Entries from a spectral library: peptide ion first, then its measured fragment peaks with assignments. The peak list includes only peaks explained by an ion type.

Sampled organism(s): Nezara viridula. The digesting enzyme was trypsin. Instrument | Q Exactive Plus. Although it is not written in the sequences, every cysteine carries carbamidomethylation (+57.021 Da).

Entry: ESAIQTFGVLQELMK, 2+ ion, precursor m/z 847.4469
- mz:1165.624 int:1000 [y10]
- mz:917.506 int:995 [y8]
- mz:288.118 int:830 [b3]
- mz:1064.578 int:733 [y9]
- mz:761.422 int:562 [y6]
- mz:270.108 int:534 [b3-H2O]
- mz:1276.666 int:521 [y11-NH3]
- mz:1293.694 int:489 [y11]
- mz:129.102 int:218 [y1-H2O]
- mz:638.336 int:141 [y11-H2O^2+]
- mz:130.086 int:129 [y1-NH3]
- mz:120.081 int:125 [immonium F]
- mz:217.081 int:123 [b2]
- mz:147.112 int:109 [y1]
Estimated confidence: high

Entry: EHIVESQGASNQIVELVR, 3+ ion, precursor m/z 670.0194
- mz:615.380 int:1000 [y5]
- mz:728.464 int:500 [y6]
- mz:516.314 int:336 [y4]
- mz:380.192 int:226 [b3]
- mz:267.108 int:225 [b2]
- mz:880.413 int:210 [b8]
- mz:1057.599 int:179 [y9]
- mz:856.522 int:177 [y7]
- mz:951.449 int:156 [b9]
- mz:608.303 int:155 [b5]
- mz:970.568 int:153 [y8]
- mz:175.118 int:144 [y1]
- mz:479.260 int:142 [b4]
- mz:640.796 int:127 [b12^2+]
- mz:249.098 int:123 [b2-H2O]
- mz:387.271 int:105 [y3]
- mz:274.187 int:96 [y2]
- mz:823.390 int:87 [b7]
- mz:440.711 int:81 [b8^2+]
- mz:362.182 int:81 [b3-H2O]
- mz:839.494 int:77 [y7-NH3]
- mz:243.109 int:65 [internal NQ]
- mz:695.334 int:65 [b6]
- mz:431.705 int:60 [b8-H2O^2+]
- mz:632.287 int:59 [b12-NH3^2+]
- mz:1280.577 int:58 [b12]
- mz:330.140 int:55 [internal SNQ]
- mz:1038.487 int:54 [b10]
- mz:476.228 int:54 [b9^2+]
- mz:590.293 int:54 [b5-H2O]
- mz:461.248 int:53 [b4-H2O]
- mz:403.195 int:53 [b7-H2O^2+]
- mz:1185.656 int:52 [y11]
- mz:631.789 int:52 [b12-H2O^2+]
- mz:862.400 int:50 [b8-H2O]
- mz:216.098 int:50 [internal SQ]
- mz:202.082 int:47 [internal SN]
- mz:677.322 int:46 [b6-H2O]
- mz:1020.477 int:43 [b10-H2O]
Estimated confidence: high

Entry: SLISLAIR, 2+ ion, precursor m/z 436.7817
- mz:173.128 int:1000 [a2]
- mz:86.097 int:854 [immonium L/I]
- mz:559.355 int:729 [y5]
- mz:672.439 int:557 [y6]
- mz:201.123 int:484 [b2]
- mz:472.323 int:153 [y4]
- mz:175.119 int:104 [y1]
- mz:359.237 int:88 [y3]
- mz:342.213 int:27 [y3-NH3]
- mz:288.203 int:27 [y2]
- mz:314.207 int:26 [b3]
- mz:383.228 int:22 [b4-H2O]
- mz:271.175 int:16 [y2-NH3]
- mz:296.196 int:14 [b3-H2O]
- mz:401.239 int:12 [b4]
- mz:272.160 int:12 [internal SLA]
- mz:336.721 int:10 [y6^2+]
- mz:541.343 int:10 [y5-H2O]
Estimated confidence: high

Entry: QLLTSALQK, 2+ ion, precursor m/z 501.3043
- mz:86.097 int:1000 [immonium L/I]
- mz:492.298 int:340 [parent-H2O^2+]
- mz:647.372 int:279 [y6]
- mz:760.455 int:244 [y7]
- mz:214.155 int:189 [a2]
- mz:197.128 int:187 [internal LT-H2O]
- mz:546.324 int:171 [y5]
- mz:129.102 int:155 [y1-H2O]
- mz:147.113 int:149 [y1]
- mz:187.144 int:147 [internal LT-CO]
- mz:224.139 int:118 [b2-H2O]
- mz:101.071 int:100 [a1]
- mz:84.081 int:99 [immonium K-NH3]
- mz:242.150 int:99 [b2]
- mz:215.139 int:98 [internal LT]
- mz:258.145 int:88 [y2-NH3]
- mz:84.045 int:85 [immonium Q-NH3]
- mz:275.170 int:85 [y2]
- mz:130.086 int:67 [y1-NH3]
- mz:596.340 int:65 [b6-H2O]
- mz:257.161 int:60 [y2-H2O]
- mz:388.255 int:58 [y3]
- mz:459.294 int:54 [y4]
- mz:225.123 int:42 [b2-NH3]
- mz:373.207 int:39 [internal LTSA]
- mz:439.254 int:37 [b4-NH3]
- mz:74.061 int:34 [immonium T]
- mz:709.422 int:34 [b7-H2O]
Estimated confidence: high

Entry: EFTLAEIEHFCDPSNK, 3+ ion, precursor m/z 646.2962
- mz:445.240 int:1000 [y4]
- mz:723.818 int:517 [y12^2+]
- mz:249.123 int:499 [a2]
- mz:360.154 int:318 [b3-H2O]
- mz:427.233 int:306 [y4-H2O]
- mz:187.144 int:234 [internal TL-CO]
- mz:1004.414 int:177 [y8]
- mz:688.297 int:161 [y11^2+]
- mz:867.364 int:156 [y7]
- mz:830.881 int:152 [y14^2+]
- mz:259.107 int:142 [b2-H2O]
- mz:780.363 int:139 [y13^2+]
- mz:261.155 int:129 [y2]
- mz:215.138 int:126 [internal TL]
- mz:277.117 int:119 [b2]
- mz:720.296 int:115 [y6]
- mz:623.776 int:103 [y10^2+]
- mz:473.236 int:103 [b4-H2O]
- mz:201.086 int:102 [internal AE]
- mz:560.191 int:97 [internal HFCD]
- mz:1133.473 int:87 [y9]
- mz:147.112 int:84 [y1]
- mz:502.716 int:80 [y8^2+]
- mz:679.294 int:66 [y11-H2O^2+]
- mz:314.170 int:57 [internal LAE]
- mz:348.186 int:56 [y3]
- mz:558.231 int:55 [y9-H2O^2+]
- mz:415.217 int:53 [internal TLAE]
- mz:244.129 int:52 [y2-NH3]
- mz:185.128 int:49 [internal LA]
- mz:378.167 int:49 [b3]
- mz:267.108 int:44 [internal EH]
Estimated confidence: high